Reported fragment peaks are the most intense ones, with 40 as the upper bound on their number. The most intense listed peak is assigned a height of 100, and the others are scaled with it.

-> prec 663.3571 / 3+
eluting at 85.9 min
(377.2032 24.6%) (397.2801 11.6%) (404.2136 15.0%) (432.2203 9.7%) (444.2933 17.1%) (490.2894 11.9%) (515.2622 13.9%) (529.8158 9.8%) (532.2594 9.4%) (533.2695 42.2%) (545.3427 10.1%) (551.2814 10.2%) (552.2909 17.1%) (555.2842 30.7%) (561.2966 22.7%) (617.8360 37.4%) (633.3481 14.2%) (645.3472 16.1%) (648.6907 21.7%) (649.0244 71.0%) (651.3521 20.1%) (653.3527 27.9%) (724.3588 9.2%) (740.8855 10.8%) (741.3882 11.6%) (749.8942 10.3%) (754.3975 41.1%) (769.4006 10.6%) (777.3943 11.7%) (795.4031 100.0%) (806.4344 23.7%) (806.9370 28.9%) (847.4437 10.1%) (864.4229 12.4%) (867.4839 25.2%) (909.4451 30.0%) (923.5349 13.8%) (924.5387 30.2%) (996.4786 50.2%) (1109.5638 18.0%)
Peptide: KGGVLLSESSYLTYLTEK
Probability correct: 90%
Other contenders: none close
PTMs: none
Calculated monoisotopic mass: 1987.0514 Da
Precursor error: -1.0 ppm
Bonds covered: 5 of 17
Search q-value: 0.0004
Neutral mass: 1987.049 Da
Ions assigned:
mz,ion
377.20,y_3
490.29,y_4
552.29,b_11-H2O 2+
561.30,b_11 2+
617.84,b_12 2+
653.35,y_5
740.89,b_14-H2O 2+
741.39,b_14-NH3 2+
749.89,b_14 2+
754.40,y_6
806.43,b_15 2+
806.94,b_15 2+ isotope
867.48,y_7

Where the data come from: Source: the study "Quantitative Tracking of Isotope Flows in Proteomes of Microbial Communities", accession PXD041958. Chemoautotrophic acid mine drainage biofilms grown in laboratory bioreactors with (15NH4)2SO4 as nitrogen source; whole-cell protein extract digested and analysed by LC-MS/MS on an LTQ Orbitrap Velos with Orbitrap MS2. Conditions of this sample: organism: acid mine drainage microbial community; material: biofilm; time: time point 0; setting: laboratory bioreactor, 40 °C, aerobic. Digestion: trypsin. Acquired on LTQ Orbitrap Velos with CID.